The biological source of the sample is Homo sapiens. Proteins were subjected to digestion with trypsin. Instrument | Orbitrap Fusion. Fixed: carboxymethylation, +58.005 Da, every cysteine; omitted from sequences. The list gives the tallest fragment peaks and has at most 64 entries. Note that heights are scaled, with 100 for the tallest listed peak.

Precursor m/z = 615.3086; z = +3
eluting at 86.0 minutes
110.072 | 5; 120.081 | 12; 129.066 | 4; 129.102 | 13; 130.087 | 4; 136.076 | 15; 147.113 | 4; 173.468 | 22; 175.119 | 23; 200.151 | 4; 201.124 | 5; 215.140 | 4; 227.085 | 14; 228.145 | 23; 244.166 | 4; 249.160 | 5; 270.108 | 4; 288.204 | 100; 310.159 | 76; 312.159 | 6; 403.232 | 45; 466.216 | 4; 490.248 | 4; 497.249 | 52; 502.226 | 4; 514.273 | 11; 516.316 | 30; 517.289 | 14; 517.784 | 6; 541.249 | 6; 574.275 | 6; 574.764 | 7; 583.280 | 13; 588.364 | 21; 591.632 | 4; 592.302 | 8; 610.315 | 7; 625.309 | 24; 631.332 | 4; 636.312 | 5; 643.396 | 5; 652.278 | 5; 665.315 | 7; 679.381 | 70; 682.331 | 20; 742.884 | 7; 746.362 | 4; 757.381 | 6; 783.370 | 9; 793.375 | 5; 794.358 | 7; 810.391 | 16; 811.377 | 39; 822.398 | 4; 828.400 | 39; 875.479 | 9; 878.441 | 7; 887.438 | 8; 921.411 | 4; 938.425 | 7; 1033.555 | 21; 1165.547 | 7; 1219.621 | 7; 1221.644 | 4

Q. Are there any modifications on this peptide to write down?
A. Yes, report biotinylation on K9.

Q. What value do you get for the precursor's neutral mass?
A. 1842.904 Da, obtained as 3 × (m/z − 1.00728).

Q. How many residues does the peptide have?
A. Peptide length = 14 residues.

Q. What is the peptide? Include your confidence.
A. RAPGDQGEK(bio)YIDLR
Match probability: 0.90
Competing matches: none found

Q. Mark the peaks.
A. y1 175.119, y2 288.204, y3 403.232, y4 516.316, y5 679.381, y6 1033.555, y8 1219.621, y8 2+ 610.315, b2 228.145, b5 497.249, b6 625.309, b7 682.331, b8 811.377, b9 1165.547, b9 2+ 583.280, b9-H2O 2+ 574.275, b9-NH3 2+ 574.764, a2 200.151, internal-PGD 270.108, internal-GEK(bio) 541.249, internal-K(bio)YI 631.332, internal-K(bio)YID 746.362, Y immonium 136.076

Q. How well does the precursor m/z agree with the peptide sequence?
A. Error -0.4 ppm vs. calculated m/z 615.3088.

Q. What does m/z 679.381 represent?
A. At m/z 679.381 the ion is y5, which denotes the last 5 residues (YIDLR), charge 1+.